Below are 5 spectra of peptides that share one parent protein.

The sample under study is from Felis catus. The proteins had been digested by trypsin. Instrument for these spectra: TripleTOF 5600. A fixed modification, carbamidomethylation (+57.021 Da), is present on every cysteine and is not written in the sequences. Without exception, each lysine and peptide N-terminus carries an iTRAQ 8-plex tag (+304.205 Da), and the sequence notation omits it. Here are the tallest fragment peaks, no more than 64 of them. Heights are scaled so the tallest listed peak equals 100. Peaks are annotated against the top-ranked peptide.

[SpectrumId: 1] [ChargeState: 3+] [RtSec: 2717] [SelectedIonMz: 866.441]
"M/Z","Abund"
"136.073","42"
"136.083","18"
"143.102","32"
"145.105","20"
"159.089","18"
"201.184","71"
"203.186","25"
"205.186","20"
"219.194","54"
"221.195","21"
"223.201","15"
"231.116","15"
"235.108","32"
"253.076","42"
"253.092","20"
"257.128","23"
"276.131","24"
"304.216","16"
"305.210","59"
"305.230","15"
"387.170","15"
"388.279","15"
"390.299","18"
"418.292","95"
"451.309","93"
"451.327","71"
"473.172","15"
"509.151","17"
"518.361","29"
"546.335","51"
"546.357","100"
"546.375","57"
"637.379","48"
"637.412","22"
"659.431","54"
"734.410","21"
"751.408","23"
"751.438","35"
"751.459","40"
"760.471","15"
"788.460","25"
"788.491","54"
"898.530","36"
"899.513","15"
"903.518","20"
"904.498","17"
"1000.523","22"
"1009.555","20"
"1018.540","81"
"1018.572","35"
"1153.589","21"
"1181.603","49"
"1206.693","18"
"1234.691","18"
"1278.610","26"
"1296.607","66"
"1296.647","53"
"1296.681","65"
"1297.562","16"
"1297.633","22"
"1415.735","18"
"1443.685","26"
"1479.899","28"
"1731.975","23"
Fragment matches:
  546.357 b2
  418.292 b1
  1018.540 b6
  451.327 y1
  1296.607 b8
  659.431 b3
  788.491 b4
  1181.603 b7
  136.073 immonium Y
  751.438 y3
  518.361 a2
  1278.610 b8-H2O
  1443.685 b9
  1000.523 b6-H2O
  734.410 y3-NH3
  1009.555 y5-NH3
  903.518 b5
  159.089 immonium W
  390.299 a1
  509.151 int. DDYD
Top candidate: LQLEDDYDFQQFNWK - near certain

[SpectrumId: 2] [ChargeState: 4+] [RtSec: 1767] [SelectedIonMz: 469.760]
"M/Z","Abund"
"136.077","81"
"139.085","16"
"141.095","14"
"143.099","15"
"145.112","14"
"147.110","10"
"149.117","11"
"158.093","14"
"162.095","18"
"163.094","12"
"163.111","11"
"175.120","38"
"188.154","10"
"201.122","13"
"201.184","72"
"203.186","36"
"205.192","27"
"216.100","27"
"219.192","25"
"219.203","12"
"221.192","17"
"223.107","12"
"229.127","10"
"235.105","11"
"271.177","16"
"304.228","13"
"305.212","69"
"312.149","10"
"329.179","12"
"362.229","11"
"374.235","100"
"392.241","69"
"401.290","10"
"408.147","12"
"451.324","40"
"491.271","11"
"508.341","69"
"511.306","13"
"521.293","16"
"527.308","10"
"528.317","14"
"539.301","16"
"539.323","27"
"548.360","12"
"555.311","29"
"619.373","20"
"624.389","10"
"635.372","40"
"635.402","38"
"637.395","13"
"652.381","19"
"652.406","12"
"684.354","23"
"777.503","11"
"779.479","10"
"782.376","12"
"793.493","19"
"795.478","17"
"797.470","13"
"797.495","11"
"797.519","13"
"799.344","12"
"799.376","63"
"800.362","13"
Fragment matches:
  136.077 immonium Y
  392.241 b1
  508.341 y2
  305.212 cleaved tag
  799.376 b4
  451.324 y1
  555.311 b2
  539.323 y7^2+
  684.354 b3
  619.373 y3-NH3
  527.308 a2
Top candidate: SYEDLTNIQGK - near certain

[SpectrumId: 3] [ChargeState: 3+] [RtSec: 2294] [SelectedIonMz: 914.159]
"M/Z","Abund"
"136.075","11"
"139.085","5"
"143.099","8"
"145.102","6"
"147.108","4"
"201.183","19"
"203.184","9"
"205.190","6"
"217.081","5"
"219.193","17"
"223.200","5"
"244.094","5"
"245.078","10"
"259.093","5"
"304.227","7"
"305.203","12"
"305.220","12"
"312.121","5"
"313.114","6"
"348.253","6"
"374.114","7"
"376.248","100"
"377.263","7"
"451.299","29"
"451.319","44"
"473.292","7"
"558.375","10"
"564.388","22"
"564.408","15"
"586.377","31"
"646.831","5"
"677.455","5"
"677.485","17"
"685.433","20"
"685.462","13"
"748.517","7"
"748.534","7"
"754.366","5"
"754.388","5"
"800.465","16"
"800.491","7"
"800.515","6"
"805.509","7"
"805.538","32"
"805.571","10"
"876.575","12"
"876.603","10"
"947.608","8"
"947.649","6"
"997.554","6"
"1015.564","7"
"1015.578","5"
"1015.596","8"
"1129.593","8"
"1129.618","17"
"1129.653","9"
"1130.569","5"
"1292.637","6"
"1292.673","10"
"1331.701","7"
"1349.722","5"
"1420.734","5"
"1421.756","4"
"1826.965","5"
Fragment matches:
  376.248 b1
  451.319 y1
  805.538 y5
  586.377 b3
  1129.618 b8
  677.485 y3
  564.408 y2
  685.462 b4
  876.575 y6
  136.075 immonium Y
  1292.673 b9
  245.078 int. DE
  947.608 y7
  1331.701 b10-H2O
  800.491 b5
  748.517 y4
  997.554 b7-H2O
  348.253 a1
  1826.965 y15
  259.093 int. EE
  1420.734 b11
  217.081 int. DE-CO
  1015.578 b7
  244.094 int. GAD
  1349.722 b10
Top candidate: APIVDNTNYGADEEAAGALLK - near certain

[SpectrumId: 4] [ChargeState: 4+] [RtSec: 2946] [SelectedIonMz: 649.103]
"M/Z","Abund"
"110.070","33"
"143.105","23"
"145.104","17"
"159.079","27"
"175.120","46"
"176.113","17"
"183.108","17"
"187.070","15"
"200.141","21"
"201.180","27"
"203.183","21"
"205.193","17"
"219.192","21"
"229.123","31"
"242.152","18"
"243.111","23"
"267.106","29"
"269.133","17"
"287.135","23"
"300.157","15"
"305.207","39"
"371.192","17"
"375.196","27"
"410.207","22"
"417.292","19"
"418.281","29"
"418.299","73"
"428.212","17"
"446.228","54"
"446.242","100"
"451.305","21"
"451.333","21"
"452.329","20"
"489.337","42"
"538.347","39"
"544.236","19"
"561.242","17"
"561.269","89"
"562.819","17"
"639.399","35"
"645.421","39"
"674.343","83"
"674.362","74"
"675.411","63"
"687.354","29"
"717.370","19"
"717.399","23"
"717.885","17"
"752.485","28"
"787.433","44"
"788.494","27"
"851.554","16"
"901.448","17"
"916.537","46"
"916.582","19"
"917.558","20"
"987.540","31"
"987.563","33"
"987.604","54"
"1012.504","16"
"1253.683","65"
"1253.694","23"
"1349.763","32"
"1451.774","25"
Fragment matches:
  446.242 y4
  561.269 y5
  674.343 y6
  418.299 b1
  1253.683 b9
  675.411 b4
  175.120 y1
  916.537 b6
  787.433 y7
  489.337 b2
  110.070 immonium H
  987.563 b7
  375.196 y3
  788.494 b5
  1451.774 b11
  243.111 int. QN
  287.135 y2-NH3
  717.399 b11-H2O^2+
  544.236 y5-NH3
  242.152 int. LQ
  428.212 int. GELQ
  371.192 int. ELQ
  562.819 b8^2+
  717.885 b11-NH3^2+
  1012.504 y9-NH3
  187.070 int. GE
  300.157 int. GEL
Top candidate: LAGELQAHEPTIQNILDAAER - near certain

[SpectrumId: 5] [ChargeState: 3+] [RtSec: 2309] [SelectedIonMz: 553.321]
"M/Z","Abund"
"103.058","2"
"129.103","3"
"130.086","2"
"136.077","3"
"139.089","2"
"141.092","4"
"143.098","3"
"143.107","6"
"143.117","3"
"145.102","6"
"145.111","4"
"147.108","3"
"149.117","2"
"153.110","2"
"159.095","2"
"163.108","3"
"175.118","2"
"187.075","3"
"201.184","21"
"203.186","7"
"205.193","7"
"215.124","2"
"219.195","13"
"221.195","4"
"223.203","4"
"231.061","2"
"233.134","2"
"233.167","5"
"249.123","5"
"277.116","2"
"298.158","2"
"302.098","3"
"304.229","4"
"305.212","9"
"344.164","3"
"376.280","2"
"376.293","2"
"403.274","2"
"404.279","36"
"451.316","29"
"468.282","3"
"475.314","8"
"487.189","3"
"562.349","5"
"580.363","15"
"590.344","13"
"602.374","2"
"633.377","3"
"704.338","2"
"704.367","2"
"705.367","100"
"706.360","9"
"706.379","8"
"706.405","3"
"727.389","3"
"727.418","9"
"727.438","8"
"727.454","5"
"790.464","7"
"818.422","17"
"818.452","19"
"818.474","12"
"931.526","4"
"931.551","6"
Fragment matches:
  705.367 b4
  404.279 b1
  451.316 y1
  818.452 b5
  580.363 y2
  590.344 b3
  305.212 cleaved tag
  727.438 y3
  475.314 b2
  931.551 b6
  249.123 int. FE-CO
  562.349 a3
  302.098 int. ADD
  376.280 a1
  277.116 int. FE
  231.061 int. DD
Top candidate: VADDLLFEK - near certain

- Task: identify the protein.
  Spectrin alpha, erythrocytic 1 (SPTA1, A0ABI7X200).